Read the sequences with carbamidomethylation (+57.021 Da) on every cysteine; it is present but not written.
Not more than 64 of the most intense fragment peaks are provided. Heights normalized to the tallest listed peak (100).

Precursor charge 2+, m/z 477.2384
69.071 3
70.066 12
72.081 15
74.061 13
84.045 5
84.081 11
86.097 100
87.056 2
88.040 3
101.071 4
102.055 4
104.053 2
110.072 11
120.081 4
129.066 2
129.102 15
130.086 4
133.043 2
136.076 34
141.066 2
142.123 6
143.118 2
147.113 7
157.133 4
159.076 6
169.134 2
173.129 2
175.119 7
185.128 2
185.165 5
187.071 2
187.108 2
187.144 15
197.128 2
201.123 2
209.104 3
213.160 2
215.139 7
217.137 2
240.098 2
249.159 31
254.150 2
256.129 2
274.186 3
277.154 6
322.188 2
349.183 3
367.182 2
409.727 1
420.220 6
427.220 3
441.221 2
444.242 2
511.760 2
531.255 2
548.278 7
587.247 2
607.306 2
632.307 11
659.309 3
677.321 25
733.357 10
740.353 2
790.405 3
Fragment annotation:
m/z 175.119: y1
m/z 349.183: y3
m/z 420.220: y4
m/z 548.278: y5
m/z 677.321: y6
m/z 790.405: y7
m/z 277.154: b2
m/z 531.255: y5-NH3
m/z 659.309: y6-H2O
m/z 249.159: a2
m/z 141.066: AS-H2O internal
m/z 159.076: AS internal
m/z 84.045: imm(E-H2O)
m/z 86.097: imm(L/I)
m/z 101.071: imm(Q)
m/z 102.055: imm(E)
m/z 136.076: imm(Y)
ID: YIEQASSR
How sure: very high, 99%
Alternative assignments: none close
Modified residues: none
Molecular formula: C40H64N12O15
Explained intensity: 54%
Bonds covered: 6 of 7
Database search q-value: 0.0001
Protein: Ribosomal protein L19 (GL50803_0016431, A8BH61)
Residues: 31-38
Taxon: Giardia intestinalis

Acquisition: Derived from Giardia lamblia ATCC 50803. Conditions of this sample: material: trophozoite cells; medium: TYI-S-33; strain: WB-C6; genotype: parental, metronidazole sensitive. Proteins were digested with trypsin. Fragmentation by HCD; spectra measured on Q Exactive Plus.